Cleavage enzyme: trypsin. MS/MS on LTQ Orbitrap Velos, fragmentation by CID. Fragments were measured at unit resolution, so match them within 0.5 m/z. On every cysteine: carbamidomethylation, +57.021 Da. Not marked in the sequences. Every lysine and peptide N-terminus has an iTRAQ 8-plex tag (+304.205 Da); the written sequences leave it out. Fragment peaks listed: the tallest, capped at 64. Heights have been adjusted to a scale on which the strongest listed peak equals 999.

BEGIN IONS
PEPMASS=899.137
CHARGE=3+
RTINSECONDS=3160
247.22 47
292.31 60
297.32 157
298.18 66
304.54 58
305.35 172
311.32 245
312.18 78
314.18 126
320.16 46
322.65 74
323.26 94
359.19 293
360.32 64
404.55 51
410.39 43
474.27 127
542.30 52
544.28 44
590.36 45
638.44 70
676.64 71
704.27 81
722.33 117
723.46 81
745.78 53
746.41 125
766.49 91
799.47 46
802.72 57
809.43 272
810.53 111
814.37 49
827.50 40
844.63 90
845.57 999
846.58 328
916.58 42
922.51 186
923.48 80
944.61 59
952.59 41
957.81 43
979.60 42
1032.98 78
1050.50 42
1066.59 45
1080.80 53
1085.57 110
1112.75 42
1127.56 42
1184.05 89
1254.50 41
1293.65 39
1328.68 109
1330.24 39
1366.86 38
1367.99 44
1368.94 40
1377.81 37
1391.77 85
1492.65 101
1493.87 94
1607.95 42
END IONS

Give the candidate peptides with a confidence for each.
VQDVVPQALLDQYLSM[+15.9949]TDPSR, 0.99

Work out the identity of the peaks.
[(359.19, "y3+"), (474.27, "y4+"), (722.33, "y6+"), (809.43, "y7+"), (922.51, "y8+"), (1085.57, "y9+"), (1328.68, "y11+"), (746.41, "b4+"), (845.57, "b5+"), (1367.99, "b10+"), (704.27, "y6-H2O+"), (827.50, "b5-H2O+"), (360.32, "y3+ isotope"), (810.53, "y7+ isotope"), (846.58, "b5+ isotope"), (923.48, "y8+ isotope"), (1368.94, "b10+ isotope")]

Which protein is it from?
Serine/threonine-protein phosphatase 4 regulatory subunit 1 (Ppp4r1, Q8VI02, Rattus norvegicus), residues 614 to 634.

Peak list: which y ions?
y3, y4, y6, y7, y8, y9 and y11.

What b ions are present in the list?
b4, b5 and b10.

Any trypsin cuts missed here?
No missed sites.